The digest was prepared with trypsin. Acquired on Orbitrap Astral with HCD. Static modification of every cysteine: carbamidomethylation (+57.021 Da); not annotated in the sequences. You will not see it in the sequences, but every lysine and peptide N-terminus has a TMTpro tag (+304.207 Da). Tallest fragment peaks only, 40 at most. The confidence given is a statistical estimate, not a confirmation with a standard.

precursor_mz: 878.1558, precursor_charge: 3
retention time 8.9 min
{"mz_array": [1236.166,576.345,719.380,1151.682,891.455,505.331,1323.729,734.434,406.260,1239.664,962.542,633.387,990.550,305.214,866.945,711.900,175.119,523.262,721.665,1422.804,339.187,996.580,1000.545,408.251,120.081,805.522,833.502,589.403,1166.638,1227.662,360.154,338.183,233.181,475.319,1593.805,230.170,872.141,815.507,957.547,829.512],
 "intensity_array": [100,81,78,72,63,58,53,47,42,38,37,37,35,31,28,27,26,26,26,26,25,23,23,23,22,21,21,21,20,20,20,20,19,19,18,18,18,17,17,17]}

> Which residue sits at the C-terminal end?
Arginine (R)

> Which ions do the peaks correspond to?
ion	m/z
y1	175.12
y4	523.26
y6	719.38
y7	1151.68
y7(2+)	576.35
y9	1323.73
y10	1422.80
y10(2+)	711.90
y15(2+)	1000.55
b1	406.26
b2	505.33
b4	633.39
b5	734.43
b6	833.50
b7	962.54
b13(2+)	957.55
precursor-H2O(3+)	872.14
Imm-F	120.08
tag ion	305.21

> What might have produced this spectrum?
  TVGATVEFTVGDKPVSNFR [99%]

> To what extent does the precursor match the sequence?
The error is -2.3 ppm relative to the theoretical m/z of 878.1579.

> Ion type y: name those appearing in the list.
y1, y4, y6, y7, y9, y10 and y15.